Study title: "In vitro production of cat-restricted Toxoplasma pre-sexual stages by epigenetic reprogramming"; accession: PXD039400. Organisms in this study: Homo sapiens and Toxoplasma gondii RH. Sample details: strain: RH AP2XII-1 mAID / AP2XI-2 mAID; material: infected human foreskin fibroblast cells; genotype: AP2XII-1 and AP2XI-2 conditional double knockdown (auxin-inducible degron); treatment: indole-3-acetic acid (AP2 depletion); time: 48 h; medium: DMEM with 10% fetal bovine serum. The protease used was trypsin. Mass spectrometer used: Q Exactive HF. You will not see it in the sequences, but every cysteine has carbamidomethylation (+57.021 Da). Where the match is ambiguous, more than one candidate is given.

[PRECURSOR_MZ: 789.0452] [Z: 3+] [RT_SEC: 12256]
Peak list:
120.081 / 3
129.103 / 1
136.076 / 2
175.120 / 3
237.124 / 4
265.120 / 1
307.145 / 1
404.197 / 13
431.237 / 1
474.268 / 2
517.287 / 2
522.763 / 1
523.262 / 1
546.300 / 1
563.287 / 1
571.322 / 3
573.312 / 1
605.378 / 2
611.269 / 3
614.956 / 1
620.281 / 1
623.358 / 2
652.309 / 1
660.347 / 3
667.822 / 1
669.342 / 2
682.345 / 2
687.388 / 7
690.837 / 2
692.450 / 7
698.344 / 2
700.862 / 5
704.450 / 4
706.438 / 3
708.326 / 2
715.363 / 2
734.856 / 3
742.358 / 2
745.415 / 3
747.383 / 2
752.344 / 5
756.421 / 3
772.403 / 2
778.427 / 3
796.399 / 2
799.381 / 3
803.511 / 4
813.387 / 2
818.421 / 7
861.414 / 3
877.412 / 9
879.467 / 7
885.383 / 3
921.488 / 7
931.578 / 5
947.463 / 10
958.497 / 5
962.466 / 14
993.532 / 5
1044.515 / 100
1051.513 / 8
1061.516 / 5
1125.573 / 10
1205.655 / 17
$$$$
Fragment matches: [(307.145, "y2+"), (404.197, "y3+"), (517.287, "y4+"), (687.388, "y6+"), (921.488, "y8+"), (1125.573, "y10+"), (563.287, "y10++"), (265.120, "b2+"), (962.466, "b8+"), (129.103, "y1-H2O+"), (237.124, "a2+"), (120.081, "imm F"), (136.076, "imm Y")]
First choice: TYVERPTDYDGFSFGLLPCK (highly likely, 90%)
PTMs: only the fixed ones
Formula: C108H157N25O33S
Mass error: +1.7 ppm
Intensity explained: 19%
Backbone bonds with an ion: 8 of 19
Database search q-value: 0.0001
Source protein: RbAp46 (BN1205_004760, B6KGW9)
Protein positions: 336-355
Organism: Toxoplasma gondii
Measured neutral mass: 2364.114 Da